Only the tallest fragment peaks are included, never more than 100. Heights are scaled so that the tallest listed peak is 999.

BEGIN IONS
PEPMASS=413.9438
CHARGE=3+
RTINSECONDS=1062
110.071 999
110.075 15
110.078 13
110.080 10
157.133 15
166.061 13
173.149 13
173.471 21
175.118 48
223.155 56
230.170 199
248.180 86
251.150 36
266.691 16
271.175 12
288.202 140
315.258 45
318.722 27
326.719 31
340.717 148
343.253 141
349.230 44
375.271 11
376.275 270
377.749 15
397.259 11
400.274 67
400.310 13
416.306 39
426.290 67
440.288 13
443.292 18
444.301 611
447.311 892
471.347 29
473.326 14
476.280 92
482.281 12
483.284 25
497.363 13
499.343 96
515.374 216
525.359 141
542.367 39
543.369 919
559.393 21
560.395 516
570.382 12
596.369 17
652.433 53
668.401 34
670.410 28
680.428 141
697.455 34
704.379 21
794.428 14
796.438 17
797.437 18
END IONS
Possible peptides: {"(tmt)-LTVHLAK(tmt)": "99%"}
Mods: a TMT 6/10/11-plex tag on the N-terminus and a TMT 6/10/11-plex tag on K7
Elemental formula: C52[13C]8H104N12[15N]2O13
Theoretical neutral mass: 1238.8116 Da
Intensity explained: 84%
Backbone bonds with an ion: 6 of 6
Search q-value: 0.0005
Protein: C2H2-type domain-containing protein (CTHT_0053900, G0SBK5)
Residues: 960-966
Residues the ladder does not order: none
Peaks accounted for:
ion	m/z
Imm-H	110.071
b3	543.369
y2	447.311
b2	444.301
y3	560.395
y1	376.275
a3	515.374
tag ion	230.170
b4 2+	340.717
b1	343.253
b3-H2O	525.359
b4	680.428
b2-H2O	426.290
int. HL-CO	223.155
a4	652.433
a1	315.258
y4 2+	349.230
a2	416.306
int. HL	251.150
y4	697.455
y6-H2O 2+	440.288
b5 2+	397.259

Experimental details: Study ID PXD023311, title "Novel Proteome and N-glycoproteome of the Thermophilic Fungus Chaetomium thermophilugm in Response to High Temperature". The specimen is from Thermochaetoides thermophila. Experimental condition: strain: CGMCC 3.17990; material: mycelium; medium: CCM medium; time: 3 days growth; temperature: 30, 50 and 55 °C mixed in one TMT set; fraction: 10. enzyme=trypsin. Which instrument and fragmentation? Q Exactive Plus and HCD.